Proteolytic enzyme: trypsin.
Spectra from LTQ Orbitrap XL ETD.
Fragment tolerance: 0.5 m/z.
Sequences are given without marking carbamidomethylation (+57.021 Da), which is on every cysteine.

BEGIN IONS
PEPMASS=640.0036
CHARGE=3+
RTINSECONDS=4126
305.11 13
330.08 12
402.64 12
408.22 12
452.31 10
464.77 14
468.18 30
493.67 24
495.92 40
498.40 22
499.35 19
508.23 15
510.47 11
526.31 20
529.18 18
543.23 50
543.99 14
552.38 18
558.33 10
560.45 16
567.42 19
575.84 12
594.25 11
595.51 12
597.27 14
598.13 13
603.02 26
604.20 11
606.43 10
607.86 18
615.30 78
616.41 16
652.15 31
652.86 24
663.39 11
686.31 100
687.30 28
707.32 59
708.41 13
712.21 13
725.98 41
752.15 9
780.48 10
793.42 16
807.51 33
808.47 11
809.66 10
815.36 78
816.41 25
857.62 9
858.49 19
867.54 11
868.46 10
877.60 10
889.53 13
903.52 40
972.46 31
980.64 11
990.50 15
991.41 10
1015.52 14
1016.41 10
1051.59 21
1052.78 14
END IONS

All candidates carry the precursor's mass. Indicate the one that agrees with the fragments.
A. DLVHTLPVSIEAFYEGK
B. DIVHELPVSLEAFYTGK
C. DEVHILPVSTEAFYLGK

Chosen: B (DIVHELPVSLEAFYTGK). Count the b and y ions that match: 6 for A, 22 for B and 12 for C.

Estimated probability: 99%
Fragment annotation: 305.11 is y3; 402.64 is b7 2+; 452.31 is b8 2+; 464.77 is y8 2+; 468.18 is y4; 495.92 is b9 2+; 508.23 is y9 2+; 543.23 is b10-H2O 2+; 552.38 is b10 2+; 594.25 is b5; 597.27 is y5-H2O or y11-H2O 2+; 606.43 is y11 2+; 615.30 is y5; 616.41 is y5 isotope; 652.15 is b12 2+; 686.31 is y6; 687.30 is y6 isotope; 707.32 is b6; 708.41 is b6 isotope; 725.98 is b13 2+; 807.51 is b14 2+; 815.36 is y7; 816.41 is y7 isotope; 877.60 is b16-H2O 2+; 903.52 is b8; 972.46 is b9-H2O; 990.50 is b9; 991.41 is b9 isotope; 1015.52 is y9; 1016.41 is y9 isotope